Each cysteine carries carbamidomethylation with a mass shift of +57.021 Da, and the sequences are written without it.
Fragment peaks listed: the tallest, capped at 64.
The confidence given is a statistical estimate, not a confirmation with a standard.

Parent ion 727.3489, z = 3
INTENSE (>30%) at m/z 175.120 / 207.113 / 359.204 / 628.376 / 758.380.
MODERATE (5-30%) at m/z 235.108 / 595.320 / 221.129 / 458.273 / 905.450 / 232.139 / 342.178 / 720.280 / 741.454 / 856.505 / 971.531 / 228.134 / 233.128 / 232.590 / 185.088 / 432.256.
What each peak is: 175.120 (y1+) | 432.256 (y4+) | 595.320 (y5+) | 758.380 (y6+) | 905.450 (y7+)
Peptide call: LSQPYEGASDVQFYYVSAR
Certainty: 90%
Modifications: none
Formula: C99H142N24O32
Theoretical neutral mass: 2179.0222 Da
Precursor error: +1.2 ppm
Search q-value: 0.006
Observed mass: 2179.025 Da
Residues whose order the peaks leave open: L1-Q12, V16-A18

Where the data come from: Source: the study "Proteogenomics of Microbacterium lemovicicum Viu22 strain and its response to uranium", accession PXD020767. Biological source: Microbacterium sp. LEw-1055. The sample: strain: Viu22. Protein digestion was performed with trypsin. MS/MS acquired on Q Exactive HF.